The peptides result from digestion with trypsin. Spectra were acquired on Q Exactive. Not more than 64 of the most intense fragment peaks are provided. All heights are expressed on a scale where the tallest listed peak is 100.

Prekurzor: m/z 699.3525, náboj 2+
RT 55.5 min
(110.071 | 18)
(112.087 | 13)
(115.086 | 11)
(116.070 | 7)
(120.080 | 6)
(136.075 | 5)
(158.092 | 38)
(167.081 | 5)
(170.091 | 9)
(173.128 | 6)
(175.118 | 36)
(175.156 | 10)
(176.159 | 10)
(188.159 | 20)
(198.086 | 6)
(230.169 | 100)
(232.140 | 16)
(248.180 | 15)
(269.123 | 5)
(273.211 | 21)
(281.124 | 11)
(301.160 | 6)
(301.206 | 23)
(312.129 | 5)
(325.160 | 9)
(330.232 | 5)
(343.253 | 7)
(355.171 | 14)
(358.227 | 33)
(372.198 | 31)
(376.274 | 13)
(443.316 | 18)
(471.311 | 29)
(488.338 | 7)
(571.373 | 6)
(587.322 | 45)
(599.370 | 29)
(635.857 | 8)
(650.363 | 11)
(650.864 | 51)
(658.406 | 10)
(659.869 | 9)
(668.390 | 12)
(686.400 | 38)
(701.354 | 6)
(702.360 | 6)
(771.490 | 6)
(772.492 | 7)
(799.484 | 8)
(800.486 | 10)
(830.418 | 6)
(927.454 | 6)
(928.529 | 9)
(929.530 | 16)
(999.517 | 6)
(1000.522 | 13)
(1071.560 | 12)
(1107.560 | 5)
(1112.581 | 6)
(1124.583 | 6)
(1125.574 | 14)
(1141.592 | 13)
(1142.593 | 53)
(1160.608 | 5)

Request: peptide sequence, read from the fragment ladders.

Precursor record: m/z 699.3525 | charge 2+ | neutral mass 1396.690 Da.

b fragments, read from the N-terminus, starting with one proton (1.007):
b1 301.206: +300.199 = A with the terminal +229.16
b2 358.227: +57.021 = G
b3 471.311: +113.084 = L/I
b4 599.370: +128.059 = Q
b5 686.400: +87.030 = S
b6 799.484: +113.084 = L/I
b7 928.529: +129.045 = E
Whole peptide (MH+, less water) minus the last b ion: 451.16 = an unread stretch

Reading, N- to C-terminus: (+229.16)-AGLQSLE(451.16 Da) (unresolved stretches are given as masses). Each L may be isoleucine.

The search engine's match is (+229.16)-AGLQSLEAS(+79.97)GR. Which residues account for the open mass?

451.16 Da is AS(+79.97)GR, whose residues add up to 451.158.
Its calculated mass is 1396.691 Da, and the precursor gives 1396.690.

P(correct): 99%
What each peak is: whole tag = 230.169 | y1-NH3 = 158.092 | b5 = 686.400 | y1 = 175.118 | b2 = 358.227 | y4-H3PO4 = 372.198 | b3 = 471.311 | b4 = 599.370 | b1 = 301.206 | a1 = 273.211 | a3 = 443.316 | y2 = 232.140 | imm R-NH3 = 112.087 | b5-H2O = 668.390 | precursor-H3PO4++ = 650.363 | a5 = 658.406 | b7 = 928.529 | b6 = 799.484 | y7-H3PO4 = 701.354 | y3-H3PO4 = 301.160 | a4 = 571.373 | y10-H3PO4 = 999.517 | a6 = 771.490 | a2 = 330.232